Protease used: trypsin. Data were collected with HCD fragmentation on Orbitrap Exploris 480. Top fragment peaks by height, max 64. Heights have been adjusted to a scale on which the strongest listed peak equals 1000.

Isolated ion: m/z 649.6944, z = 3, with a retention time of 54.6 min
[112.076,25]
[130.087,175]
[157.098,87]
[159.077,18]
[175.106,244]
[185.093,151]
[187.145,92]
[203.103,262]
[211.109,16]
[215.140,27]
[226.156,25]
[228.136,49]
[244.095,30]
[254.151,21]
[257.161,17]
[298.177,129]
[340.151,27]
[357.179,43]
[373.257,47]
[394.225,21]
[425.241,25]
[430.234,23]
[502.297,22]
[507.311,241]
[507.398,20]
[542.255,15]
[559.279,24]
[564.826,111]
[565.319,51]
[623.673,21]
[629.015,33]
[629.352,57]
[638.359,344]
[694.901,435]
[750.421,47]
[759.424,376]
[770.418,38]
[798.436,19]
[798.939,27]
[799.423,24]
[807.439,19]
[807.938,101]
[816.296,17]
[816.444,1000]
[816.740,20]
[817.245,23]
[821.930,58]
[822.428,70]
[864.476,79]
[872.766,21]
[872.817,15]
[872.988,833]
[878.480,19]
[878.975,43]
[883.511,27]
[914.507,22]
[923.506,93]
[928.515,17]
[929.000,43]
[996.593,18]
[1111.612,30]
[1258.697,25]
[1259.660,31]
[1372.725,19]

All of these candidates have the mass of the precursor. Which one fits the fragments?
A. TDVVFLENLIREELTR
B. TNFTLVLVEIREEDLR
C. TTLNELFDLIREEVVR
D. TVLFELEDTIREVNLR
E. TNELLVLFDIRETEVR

The answer is C, TTLNELFDLIREEVVR. Matched b and y ions stand at 2 for A, 1 for B, 14 for C, 1 for D and 1 for E.

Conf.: 99%
Explained peaks: 816.444 y13²⁺; 872.988 y14²⁺; 694.901 y11²⁺; 759.424 y12²⁺; 638.359 y10²⁺; 203.103 b2; 175.106 a2; 507.311 y8²⁺; 185.093 b2-H2O; 298.177 b3-H2O; 564.826 y9²⁺; 807.938 y13-NH3²⁺; 923.506 y15²⁺; 187.145 internal TL-CO; 864.476 y14-NH3²⁺; 629.352 y10-H2O²⁺; 228.136 internal LN; 373.257 y3; 750.421 y12-H2O²⁺; 357.179 internal LNE; 770.418 y6-NH3; 244.095 internal NE; 1111.612 y9-NH3; 215.140 internal TL; 883.511 y7-NH3; 559.279 b5; 430.234 b4; 502.297 y4; 914.507 y15-H2O²⁺; 394.225 y6²⁺; 807.439 y13-H2O²⁺; 996.593 y8-NH3; 257.161 y2-NH3